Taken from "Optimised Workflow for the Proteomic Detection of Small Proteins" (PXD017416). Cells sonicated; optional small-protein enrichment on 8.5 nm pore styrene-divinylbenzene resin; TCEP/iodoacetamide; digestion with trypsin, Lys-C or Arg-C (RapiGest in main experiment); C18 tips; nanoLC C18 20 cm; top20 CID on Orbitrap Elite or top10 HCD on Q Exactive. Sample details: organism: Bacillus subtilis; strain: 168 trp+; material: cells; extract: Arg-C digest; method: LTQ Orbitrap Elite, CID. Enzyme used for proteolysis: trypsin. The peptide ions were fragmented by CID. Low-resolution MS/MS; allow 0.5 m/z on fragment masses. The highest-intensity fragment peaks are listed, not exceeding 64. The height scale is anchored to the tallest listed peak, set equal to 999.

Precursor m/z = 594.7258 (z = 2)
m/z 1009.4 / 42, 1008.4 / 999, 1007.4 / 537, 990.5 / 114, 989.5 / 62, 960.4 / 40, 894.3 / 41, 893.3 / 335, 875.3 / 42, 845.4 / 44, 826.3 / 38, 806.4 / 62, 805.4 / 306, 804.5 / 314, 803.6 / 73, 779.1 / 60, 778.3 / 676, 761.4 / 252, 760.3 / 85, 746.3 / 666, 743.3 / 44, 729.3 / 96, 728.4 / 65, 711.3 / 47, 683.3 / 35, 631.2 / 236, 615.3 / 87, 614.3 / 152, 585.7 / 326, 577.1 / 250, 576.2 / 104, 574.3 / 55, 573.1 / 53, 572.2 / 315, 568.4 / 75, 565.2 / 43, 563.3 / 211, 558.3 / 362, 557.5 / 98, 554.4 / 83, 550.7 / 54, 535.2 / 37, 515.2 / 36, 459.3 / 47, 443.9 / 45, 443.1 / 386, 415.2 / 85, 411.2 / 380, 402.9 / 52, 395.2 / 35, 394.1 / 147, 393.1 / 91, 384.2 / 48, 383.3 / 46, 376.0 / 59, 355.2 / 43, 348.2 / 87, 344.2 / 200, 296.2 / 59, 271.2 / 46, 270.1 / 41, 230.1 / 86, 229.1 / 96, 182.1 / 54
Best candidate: NNDVDGYDNY
How sure: very high, 99%
Precursor mass error: +0.3 ppm | Matched intensity: 54% | Cleavages seen: 8 of 9 | Precursor neutral mass: 1187.437 Da | Specificity: one end was not made by the enzyme | Order not fixed by the main ion series: none
Interpreted peaks:
m/z 1009.4 / 42 ?, 1008.4 / 999 ?, 1007.4 / 537 b9, 990.5 / 114 ?, 989.5 / 62 b9-H2O, 960.4 / 40 y8, 894.3 / 41 b8 isotope, 893.3 / 335 b8, 875.3 / 42 b8-H2O, 845.4 / 44 y7, 826.3 / 38 ?, 806.4 / 62 ?, 805.4 / 306 ?, 804.5 / 314 ?, 803.6 / 73 ?, 779.1 / 60 b7 isotope, 778.3 / 676 b7, 761.4 / 252 ?, 760.3 / 85 b7-H2O, 746.3 / 666 y6, 743.3 / 44 ?, 729.3 / 96 y6-NH3, 728.4 / 65 ?, 711.3 / 47 ?, 683.3 / 35 ?, 631.2 / 236 y5, 615.3 / 87 b6, 614.3 / 152 ?, 585.7 / 326 prec-H2O^2+, 577.1 / 250 ?, 576.2 / 104 ?, 574.3 / 55 y4, 573.1 / 53 ?, 572.2 / 315 ?, 568.4 / 75 ?, 565.2 / 43 ?, 563.3 / 211 ?, 558.3 / 362 b5, 557.5 / 98 ?, 554.4 / 83 ?, 550.7 / 54 ?, 535.2 / 37 ?, 515.2 / 36 ?, 459.3 / 47 ?, 443.9 / 45 ?, 443.1 / 386 b4, 415.2 / 85 a4, 411.2 / 380 y3, 402.9 / 52 ?, 395.2 / 35 y3-NH3 isotope, 394.1 / 147 y3-NH3, 393.1 / 91 y3-H2O, 384.2 / 48 ?, 383.3 / 46 ?, 376.0 / 59 ?, 355.2 / 43 ?, 348.2 / 87 ?, 344.2 / 200 b3, 296.2 / 59 y2, 271.2 / 46 ?, 270.1 / 41 ?, 230.1 / 86 ?, 229.1 / 96 b2, 182.1 / 54 y1